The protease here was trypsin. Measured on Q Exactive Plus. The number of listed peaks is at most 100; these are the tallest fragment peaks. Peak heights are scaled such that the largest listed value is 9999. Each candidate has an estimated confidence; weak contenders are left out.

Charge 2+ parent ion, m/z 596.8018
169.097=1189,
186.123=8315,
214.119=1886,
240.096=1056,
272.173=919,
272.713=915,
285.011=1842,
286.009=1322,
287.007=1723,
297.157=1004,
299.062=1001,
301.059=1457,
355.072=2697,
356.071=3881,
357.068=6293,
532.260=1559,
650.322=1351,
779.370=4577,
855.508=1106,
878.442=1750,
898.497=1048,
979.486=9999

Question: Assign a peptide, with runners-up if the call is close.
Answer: NVTVENTYPR
Probability: 99%

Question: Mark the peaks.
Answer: 186.123 a2, 214.119 b2, 272.173 y2, 297.157 b3-H2O, 650.322 y5, 779.370 y6, 878.442 y7, 979.486 y8

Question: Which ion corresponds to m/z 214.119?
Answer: The identity of the m/z 214.119 peak is b2: the first 2 residues (NV), charge 1+.

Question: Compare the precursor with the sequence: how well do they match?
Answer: Computed m/z 596.8015, giving +0.5 ppm error.

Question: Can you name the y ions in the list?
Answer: y2, y5, y6, y7 and y8.

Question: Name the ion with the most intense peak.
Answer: At m/z 979.486: y8, corresponding to the last 8 residues (TVENTYPR), charge 1+.